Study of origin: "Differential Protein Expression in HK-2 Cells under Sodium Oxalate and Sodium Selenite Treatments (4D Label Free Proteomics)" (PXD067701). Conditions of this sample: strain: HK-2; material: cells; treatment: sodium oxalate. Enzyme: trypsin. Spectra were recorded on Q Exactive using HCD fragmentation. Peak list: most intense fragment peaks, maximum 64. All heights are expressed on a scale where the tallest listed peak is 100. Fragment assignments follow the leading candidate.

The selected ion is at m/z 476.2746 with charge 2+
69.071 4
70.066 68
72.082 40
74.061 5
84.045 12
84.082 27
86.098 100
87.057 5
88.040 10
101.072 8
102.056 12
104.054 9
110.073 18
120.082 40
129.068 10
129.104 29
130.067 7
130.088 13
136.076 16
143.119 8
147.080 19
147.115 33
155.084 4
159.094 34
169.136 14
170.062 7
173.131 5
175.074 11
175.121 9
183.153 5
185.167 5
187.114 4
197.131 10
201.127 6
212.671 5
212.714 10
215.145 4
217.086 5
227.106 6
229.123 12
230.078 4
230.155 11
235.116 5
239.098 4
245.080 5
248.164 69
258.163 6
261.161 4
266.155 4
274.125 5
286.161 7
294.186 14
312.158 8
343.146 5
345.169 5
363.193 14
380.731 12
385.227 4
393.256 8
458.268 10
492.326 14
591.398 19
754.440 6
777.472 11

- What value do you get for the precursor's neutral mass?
  Taking the proton mass 1.00728 off the m/z and then multiplying by 2 gives 950.535 Da.

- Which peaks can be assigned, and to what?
  y1 +K	147.12
y2 +F	294.19
y3 +V	393.26
y4 +V	492.33
y5 +V	591.40
y6 +W	777.47
b2 +SS	175.07
y1-H2O	129.10
y1-NH3	130.09
y6-NH3^2	380.73
b3-H2O	343.15
a2	147.08
internal WVV	385.23
imm. V	72.08
imm. K-NH3	84.08
imm. F	120.08
imm. W	159.09

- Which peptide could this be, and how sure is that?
  SSWVVVFK
Conf.: 0.99

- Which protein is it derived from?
  Clathrin coat assembly protein AP180 (SNAP91, O60641), residues 70 to 77 (other genes whose proteins hold it: 1).

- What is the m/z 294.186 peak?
  Peak at m/z 294.186, assigned y2: the last 2 residues (FK), charge 1+.

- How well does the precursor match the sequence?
  That is an error of +12.7 ppm, since the calculated m/z is 476.2686.